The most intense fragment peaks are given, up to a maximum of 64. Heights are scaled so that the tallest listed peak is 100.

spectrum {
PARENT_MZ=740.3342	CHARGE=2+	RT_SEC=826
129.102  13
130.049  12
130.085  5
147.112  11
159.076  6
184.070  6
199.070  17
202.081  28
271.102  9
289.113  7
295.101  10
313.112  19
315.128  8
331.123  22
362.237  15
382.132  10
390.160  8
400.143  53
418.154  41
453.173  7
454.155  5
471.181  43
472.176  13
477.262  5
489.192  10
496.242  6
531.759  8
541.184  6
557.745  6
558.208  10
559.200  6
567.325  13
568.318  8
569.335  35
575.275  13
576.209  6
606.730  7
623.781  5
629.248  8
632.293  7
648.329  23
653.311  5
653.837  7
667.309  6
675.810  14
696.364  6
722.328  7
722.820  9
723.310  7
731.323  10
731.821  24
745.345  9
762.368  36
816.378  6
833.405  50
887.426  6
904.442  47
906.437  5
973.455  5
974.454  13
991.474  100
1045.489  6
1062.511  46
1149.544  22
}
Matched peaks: [(129.102, "y1-H2O"), (130.049, "b1"), (130.085, "y1-NH3"), (147.112, "y1"), (159.076, "SA internal"), (184.070, "SN-H2O internal"), (199.070, "b2-H2O"), (202.081, "SN internal"), (271.102, "SNS-H2O internal"), (289.113, "SNS internal"), (313.112, "b3-H2O"), (331.123, "b3"), (362.237, "y3"), (390.160, "a4"), (400.143, "b4-H2O"), (418.154, "b4"), (471.181, "b5-H2O"), (477.262, "y4"), (489.192, "b5"), (496.242, "y10++"), (531.759, "y11++"), (558.208, "b6-H2O"), (559.200, "b6-NH3"), (575.275, "y12++"), (623.781, "y13-NH3++"), (629.248, "b7-H2O"), (632.293, "y13++"), (648.329, "y6"), (675.810, "y14++"), (731.323, "p-H2O++"), (731.821, "p-NH3++"), (745.345, "y7-NH3"), (762.368, "y7"), (816.378, "y8-NH3"), (833.405, "y8"), (904.442, "y9"), (973.455, "y10-H2O"), (974.454, "y10-NH3"), (991.474, "y10"), (1045.489, "y11-NH3"), (1062.511, "y11"), (1149.544, "y12")]
Call: [Acetyl]-SSNSASAANGNDSKK [secure, 99%]
Modifications: acetylation on the N-terminus
Precursor mass error: -4.0 ppm
Share of listed intensity explained: 81%
Bonds covered: 12 of 14
Organism: Homo sapiens

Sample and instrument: The sample under study is from Homo sapiens. Sample conditions: extract: whole proteome; method: triplex SILAC (light/medium/heavy), basic reversed-phase fractionation, Q Exactive; silac mix: light lenalidomide 1 uM, medium lenalidomide 10 uM, heavy DMSO; fraction: A. MS2 fragmentation method: HCD.